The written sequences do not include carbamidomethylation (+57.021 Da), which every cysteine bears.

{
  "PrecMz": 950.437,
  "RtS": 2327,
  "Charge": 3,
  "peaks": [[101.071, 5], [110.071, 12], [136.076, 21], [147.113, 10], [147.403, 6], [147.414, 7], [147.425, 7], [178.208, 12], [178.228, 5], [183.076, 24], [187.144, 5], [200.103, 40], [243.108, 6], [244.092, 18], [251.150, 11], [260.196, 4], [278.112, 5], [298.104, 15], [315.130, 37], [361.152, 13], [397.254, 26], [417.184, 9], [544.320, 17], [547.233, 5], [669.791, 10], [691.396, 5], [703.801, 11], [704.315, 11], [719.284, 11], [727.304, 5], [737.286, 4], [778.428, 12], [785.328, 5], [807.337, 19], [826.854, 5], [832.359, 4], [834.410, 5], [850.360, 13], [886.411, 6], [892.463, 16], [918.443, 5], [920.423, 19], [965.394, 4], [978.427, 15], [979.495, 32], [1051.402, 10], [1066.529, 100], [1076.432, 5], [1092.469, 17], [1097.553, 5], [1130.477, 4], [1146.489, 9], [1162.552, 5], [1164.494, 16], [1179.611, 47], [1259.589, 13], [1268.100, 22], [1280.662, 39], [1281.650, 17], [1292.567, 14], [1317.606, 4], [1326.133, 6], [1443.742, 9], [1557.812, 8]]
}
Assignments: 101.071 (Imm-Q), 110.071 (Imm-H), 136.076 (Imm-Y), 147.113 (y1), 183.076 (b2-NH3), 200.103 (b2), 243.108 (internal QN), 244.092 (internal QD), 251.150 (internal HI), 260.196 (y2), 278.112 (internal NY), 298.104 (b3-NH3), 315.130 (b3), 397.254 (y3), 544.320 (y4), 691.396 (y5), 703.801 (b13(2+)), 704.315 (b13(2+)+i), 778.428 (y6), 785.328 (b14(2+)), 826.854 (b15-H2O(2+)), 834.410 (y14-H2O(2+)), 892.463 (y7), 979.495 (y8), 1051.402 (b10), 1066.529 (y9), 1097.553 (y19(2+)), 1146.489 (b11-H2O), 1164.494 (b11), 1179.611 (y10), 1259.589 (y22-NH3(2+)), 1268.100 (y22(2+)), 1280.662 (y11), 1281.650 (y11+i), 1292.567 (b12), 1443.742 (y12)
Peptide: AQDPDEGHNSIQNYTISSNSFFHIK
Estimated probability: 90%
Other candidates: n/a
Modifications: none
Formula: C124H181N35O43
Matched intensity: 74%
Observed mass: 2848.289 Da
Residues the ladder does not order: A1-Q2, P4-E6, G7-S10

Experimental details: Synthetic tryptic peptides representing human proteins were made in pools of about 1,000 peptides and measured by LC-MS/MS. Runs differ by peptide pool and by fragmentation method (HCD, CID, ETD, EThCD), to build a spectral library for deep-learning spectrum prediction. Experimental condition: run type: standard; material: synthetic tryptic peptide pool. Acquired on Orbitrap Fusion ETD with HCD. Material: synthetic peptides.